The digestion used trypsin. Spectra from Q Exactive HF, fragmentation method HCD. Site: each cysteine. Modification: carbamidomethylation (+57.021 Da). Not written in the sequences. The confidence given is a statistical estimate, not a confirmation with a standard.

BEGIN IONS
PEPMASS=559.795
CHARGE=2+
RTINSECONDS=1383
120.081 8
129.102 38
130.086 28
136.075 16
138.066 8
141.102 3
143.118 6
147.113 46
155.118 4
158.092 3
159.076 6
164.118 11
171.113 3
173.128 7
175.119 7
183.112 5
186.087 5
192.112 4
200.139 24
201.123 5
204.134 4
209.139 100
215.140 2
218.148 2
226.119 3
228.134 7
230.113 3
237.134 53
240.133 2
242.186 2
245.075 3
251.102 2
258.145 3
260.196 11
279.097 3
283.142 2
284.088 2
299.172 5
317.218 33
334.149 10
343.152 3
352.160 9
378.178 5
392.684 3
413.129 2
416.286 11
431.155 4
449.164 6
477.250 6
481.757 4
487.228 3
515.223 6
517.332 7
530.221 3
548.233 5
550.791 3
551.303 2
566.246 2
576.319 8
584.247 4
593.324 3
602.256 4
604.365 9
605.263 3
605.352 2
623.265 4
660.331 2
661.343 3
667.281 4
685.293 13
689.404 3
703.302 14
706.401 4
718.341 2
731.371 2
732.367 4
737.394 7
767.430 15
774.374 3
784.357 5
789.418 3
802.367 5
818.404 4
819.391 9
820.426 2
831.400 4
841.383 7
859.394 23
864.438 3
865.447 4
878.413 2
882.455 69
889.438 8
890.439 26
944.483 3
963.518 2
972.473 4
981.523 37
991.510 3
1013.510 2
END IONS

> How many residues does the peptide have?
The peptide has 10 residues.

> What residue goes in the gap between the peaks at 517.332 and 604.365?
The interval measures 87.033 and matches serine (S), residue mass 87.032.

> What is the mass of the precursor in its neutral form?
Neutral mass = 2 × (m/z − 1.00728) = 1117.575 Da.

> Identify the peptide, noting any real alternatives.
HVDYSTVGLK, probability 0.99

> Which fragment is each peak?
129.10 y1-H2O
130.09 y1-NH3
136.08 immonium Y
143.12 int(GL-CO)
147.11 y1
171.11 int(GL)
173.13 int(TV-CO)
183.11 int(TV-H2O)
201.12 int(TV)
209.14 a2
237.13 b2
240.13 int(TVG-H2O)
242.19 y2-H2O
251.10 int(YS)
258.15 int(TVG)
260.20 y2
279.10 int(DY)
317.22 y3
334.15 b3-H2O
343.15 b6-H2O 2+
352.16 b3
392.68 b7-H2O 2+
416.29 y4
487.23 a4
515.22 b4
517.33 y5
550.79 prec-H2O 2+
584.25 b5-H2O
602.26 b5
604.37 y6
685.29 b6-H2O
703.30 b6
767.43 y7
774.37 a7
784.36 b7-H2O
802.37 b7
831.40 a8
841.38 b8-H2O
859.39 b8
864.44 y8-H2O
882.46 y8
944.48 a9
963.52 y9-H2O
972.47 b9
981.52 y9

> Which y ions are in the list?
y1, y2, y3, y4, y5, y6, y7, y8 and y9.

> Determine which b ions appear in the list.
b2, b3, b4, b5, b6, b7, b8 and b9.